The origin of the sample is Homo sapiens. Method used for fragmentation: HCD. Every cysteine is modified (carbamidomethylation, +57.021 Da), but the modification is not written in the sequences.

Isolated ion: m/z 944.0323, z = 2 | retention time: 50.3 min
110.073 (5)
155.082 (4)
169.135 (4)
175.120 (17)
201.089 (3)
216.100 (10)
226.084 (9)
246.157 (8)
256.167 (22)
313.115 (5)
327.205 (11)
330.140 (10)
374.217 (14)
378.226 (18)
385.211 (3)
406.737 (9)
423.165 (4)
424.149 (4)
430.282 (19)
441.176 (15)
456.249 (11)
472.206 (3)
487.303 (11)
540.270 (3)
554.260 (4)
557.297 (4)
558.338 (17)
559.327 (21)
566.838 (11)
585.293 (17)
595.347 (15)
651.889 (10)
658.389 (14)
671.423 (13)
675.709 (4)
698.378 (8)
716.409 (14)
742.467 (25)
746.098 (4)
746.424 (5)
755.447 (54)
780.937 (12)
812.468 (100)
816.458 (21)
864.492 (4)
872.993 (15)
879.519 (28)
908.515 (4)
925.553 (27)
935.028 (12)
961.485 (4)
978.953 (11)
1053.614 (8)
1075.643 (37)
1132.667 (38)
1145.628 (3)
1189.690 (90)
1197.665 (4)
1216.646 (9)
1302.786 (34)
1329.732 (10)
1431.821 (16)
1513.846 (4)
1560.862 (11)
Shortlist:
#1 AALAEELGGPVHALAIQAR 0.99
Mods: none
Monoisotopic mass: 1886.0374 Da
Share of listed intensity explained: 61%
Cleavages seen: 17 of 18
Measured neutral mass: 1886.050 Da
Order taken from the database: P10-V11
Labelled peaks:
1189.690	y12
1132.667	y11
1075.643	y10
1302.786	y13
879.519	y8
742.467	y7
256.167	b3
816.458	y16^2
585.293	b6
558.338	y5
175.120	y1
1431.821	y14
595.347	y12^2
872.993	y17^2
716.409	y14^2
374.217	y3
671.423	y6
935.028	parent-H2O^2
780.937	y15^2
487.303	y4
1560.862	y15
456.249	b5
327.205	b4
566.838	y11^2
651.889	y13^2
1329.732	b14
1216.646	b13
246.157	y2
698.378	b7
110.073	immonium H
557.297	a6
155.082	int(GP)
908.515	y18^2
1513.846	b16
864.492	y17-NH3^2
201.089	int(AE)
385.211	int(ALAE)